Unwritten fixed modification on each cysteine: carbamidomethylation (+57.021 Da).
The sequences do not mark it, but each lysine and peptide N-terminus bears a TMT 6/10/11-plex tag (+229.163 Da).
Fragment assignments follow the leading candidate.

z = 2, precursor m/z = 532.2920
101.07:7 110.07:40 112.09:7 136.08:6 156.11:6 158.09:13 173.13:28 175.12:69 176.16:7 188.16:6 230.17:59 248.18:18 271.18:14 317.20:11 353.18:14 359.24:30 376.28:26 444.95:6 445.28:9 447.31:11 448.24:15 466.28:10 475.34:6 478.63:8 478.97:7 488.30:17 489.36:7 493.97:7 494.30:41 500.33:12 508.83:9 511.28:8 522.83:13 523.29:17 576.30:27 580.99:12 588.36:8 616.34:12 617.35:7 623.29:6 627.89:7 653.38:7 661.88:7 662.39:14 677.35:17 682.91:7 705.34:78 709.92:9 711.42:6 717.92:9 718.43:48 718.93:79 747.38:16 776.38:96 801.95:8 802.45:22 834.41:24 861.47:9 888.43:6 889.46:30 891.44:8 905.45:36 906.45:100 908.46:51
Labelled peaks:
mz,ion
175.12,y1
359.24,y3
616.34,y5
747.38,y6
317.20,b1
448.24,b2
576.30,b3
705.34,b4
776.38,b5
889.46,b6
158.09,y1-17
271.18,y2-17
677.35,a4
861.47,a6
523.29,parent-18^2
101.07,imm(Q)
112.09,imm(R-17)
230.17,whole tag
Proposed sequence: SMQEALR (confidence 0.99)
Modified residues: only the fixed ones
Elemental formula: C41[13C]4H79N12[15N]O14S
Intensity explained: 40%
Bond coverage: 6 of 6
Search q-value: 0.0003
Taxon: Felis catus

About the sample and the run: organism=Felis catus. Conditions of this sample: material: kidney cortex. Digestion protease: trypsin. Instrument | Orbitrap Fusion Lumos.